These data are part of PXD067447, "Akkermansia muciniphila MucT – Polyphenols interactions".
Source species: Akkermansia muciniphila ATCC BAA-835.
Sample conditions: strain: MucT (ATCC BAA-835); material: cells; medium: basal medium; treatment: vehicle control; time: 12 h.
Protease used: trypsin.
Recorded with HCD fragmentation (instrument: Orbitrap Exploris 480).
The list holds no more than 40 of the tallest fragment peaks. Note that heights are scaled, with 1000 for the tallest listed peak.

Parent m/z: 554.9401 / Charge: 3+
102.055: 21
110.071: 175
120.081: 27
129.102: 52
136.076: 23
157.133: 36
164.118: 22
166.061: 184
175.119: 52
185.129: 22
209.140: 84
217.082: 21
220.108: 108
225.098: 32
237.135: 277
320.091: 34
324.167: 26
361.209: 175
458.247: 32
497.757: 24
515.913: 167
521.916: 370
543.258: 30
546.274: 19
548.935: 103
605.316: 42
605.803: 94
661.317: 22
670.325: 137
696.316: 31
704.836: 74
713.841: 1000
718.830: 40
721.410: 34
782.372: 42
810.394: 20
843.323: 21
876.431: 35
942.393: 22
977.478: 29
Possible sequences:
  VHSECLTGDVFGSRR - confident, 99%
Modifications: none; Molecular formula: C69H111N23O23S; Theoretical neutral mass: 1661.7944 Da; Precursor error: +2.5 ppm; Observed mass: 1661.798 Da
Assigned peaks:
102.055: 21 = immonium E
110.071: 175 = immonium H
120.081: 27 = immonium F
129.102: 52 = none
136.076: 23 = none
157.133: 36 = none
164.118: 22 = none
166.061: 184 = none
175.119: 52 = y1+
185.129: 22 = none
209.140: 84 = a2+
217.082: 21 = int. SE
220.108: 108 = none
225.098: 32 = int. HS
237.135: 277 = b2+
320.091: 34 = int. SEC
324.167: 26 = b3+
361.209: 175 = y6++
458.247: 32 = y4-NH3+
497.757: 24 = y9++
515.913: 167 = none
521.916: 370 = y14+++
543.258: 30 = none
546.274: 19 = none
548.935: 103 = prec-H2O+++
605.316: 42 = y5-NH3+
605.803: 94 = y11++
661.317: 22 = y12-H2O++
670.325: 137 = y12++
696.316: 31 = none
704.836: 74 = y13-H2O++
713.841: 1000 = y13++
718.830: 40 = none
721.410: 34 = y6+
782.372: 42 = y14++
810.394: 20 = none
843.323: 21 = none
876.431: 35 = y8-NH3+
942.393: 22 = b9+
977.478: 29 = y9-NH3+